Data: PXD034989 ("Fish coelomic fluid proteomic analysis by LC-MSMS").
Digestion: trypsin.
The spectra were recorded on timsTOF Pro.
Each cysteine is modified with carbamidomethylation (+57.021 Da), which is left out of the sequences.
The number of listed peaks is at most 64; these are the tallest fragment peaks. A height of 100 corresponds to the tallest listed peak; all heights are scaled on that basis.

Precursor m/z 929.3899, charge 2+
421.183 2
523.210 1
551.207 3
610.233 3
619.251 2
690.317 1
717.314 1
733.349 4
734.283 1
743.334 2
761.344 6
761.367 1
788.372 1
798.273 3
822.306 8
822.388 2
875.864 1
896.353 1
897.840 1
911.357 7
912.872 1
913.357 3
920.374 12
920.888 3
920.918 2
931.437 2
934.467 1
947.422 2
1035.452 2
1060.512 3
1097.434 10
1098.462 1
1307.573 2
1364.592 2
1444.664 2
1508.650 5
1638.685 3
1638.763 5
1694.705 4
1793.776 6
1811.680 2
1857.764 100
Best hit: YGEGSGPIWLDDM(ox)NCK (prob. 99%)
Mods: oxidation on M13
Chemical formula: C79H116N20O28S2
Theoretical neutral mass: 1856.7709 Da
Matched intensity: 70%
Bonds covered: 8 of 15
Stretches of unproven order: G2-E3, G4-S5, P7-I8, D11-M13, N14-K16
Peaks accounted for:
ion	m/z
y3	421.183
a6	523.210
b6	551.207
y5-CH4SO	619.251
y12-H2O++	717.314
a8	733.349
b8-H2O	743.334
b8	761.344
y6	798.273
y7	911.357
b9	947.422
b10	1060.512
y8	1097.434
y10	1307.573
y11	1364.592
y13	1508.650
y15	1694.705
precursor	1857.764